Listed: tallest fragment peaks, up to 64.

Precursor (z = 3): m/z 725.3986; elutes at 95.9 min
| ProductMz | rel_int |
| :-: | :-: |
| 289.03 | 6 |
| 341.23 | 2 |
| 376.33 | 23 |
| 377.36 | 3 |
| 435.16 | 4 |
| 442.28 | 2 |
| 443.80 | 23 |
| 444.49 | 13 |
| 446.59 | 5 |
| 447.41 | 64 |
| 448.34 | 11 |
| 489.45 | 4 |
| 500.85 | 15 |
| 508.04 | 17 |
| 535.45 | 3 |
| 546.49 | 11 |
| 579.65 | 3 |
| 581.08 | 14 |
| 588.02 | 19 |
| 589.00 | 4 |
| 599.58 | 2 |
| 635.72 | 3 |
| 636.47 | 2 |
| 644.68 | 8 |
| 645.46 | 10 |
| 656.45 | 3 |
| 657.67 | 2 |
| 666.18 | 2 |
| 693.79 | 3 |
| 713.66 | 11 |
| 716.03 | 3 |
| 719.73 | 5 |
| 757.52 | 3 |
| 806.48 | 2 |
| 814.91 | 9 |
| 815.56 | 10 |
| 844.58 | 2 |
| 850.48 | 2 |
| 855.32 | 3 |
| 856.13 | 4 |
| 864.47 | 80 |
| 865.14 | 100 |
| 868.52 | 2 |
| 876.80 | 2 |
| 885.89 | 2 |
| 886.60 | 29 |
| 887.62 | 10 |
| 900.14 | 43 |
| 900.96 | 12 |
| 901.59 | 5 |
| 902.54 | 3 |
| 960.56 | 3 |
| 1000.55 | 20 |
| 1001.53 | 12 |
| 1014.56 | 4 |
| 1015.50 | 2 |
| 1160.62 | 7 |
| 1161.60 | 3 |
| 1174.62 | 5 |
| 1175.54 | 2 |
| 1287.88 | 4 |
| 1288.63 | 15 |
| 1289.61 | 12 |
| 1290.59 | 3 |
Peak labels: y1 at 376.33 | y1+i at 377.36 | y6(2+) at 443.80 | y2 at 447.41 | y2+i at 448.34 | b8(2+) at 500.85 | y7(2+) at 508.04 | y3 at 546.49 | b9(2+) at 581.08 | y8(2+) at 588.02 | b5 at 757.52 | b13(2+) at 814.91 | b6 at 844.58 | b14(2+) at 864.47 | y6-H2O at 868.52 | y6 at 886.60 | y6+i at 887.62 | b15(2+) at 900.14 | b7 at 901.59 | b7+i at 902.54 | b8 at 1000.55 | b8+i at 1001.53 | y7 at 1014.56 | y7+i at 1015.50 | b9 at 1160.62 | b9+i at 1161.60 | y8 at 1174.62 | y8+i at 1175.54 | b10 at 1288.63 | b10+i at 1289.61
Call: [TMT6plex]-LIAETSGVC[Carbamidomethyl]QPDQVAK[TMT6plex], probability 0.99
PTMs: a TMT 6/10/11-plex tag on the N-terminus, carbamidomethylation on C9 and a TMT 6/10/11-plex tag on K16
Calculated mass: 2173.1818 Da
Intensity explained: 66%
Backbone bonds with an ion: 9 of 15
Residues the ladder does not order: L1-T5, P11-Q13

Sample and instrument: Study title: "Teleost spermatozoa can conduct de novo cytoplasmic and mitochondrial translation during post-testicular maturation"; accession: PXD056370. Sample from Sparus aurata. Enzymatic digestion was performed using trypsin. Fragmentation used: CID. Fragment tolerance: 0.5 m/z.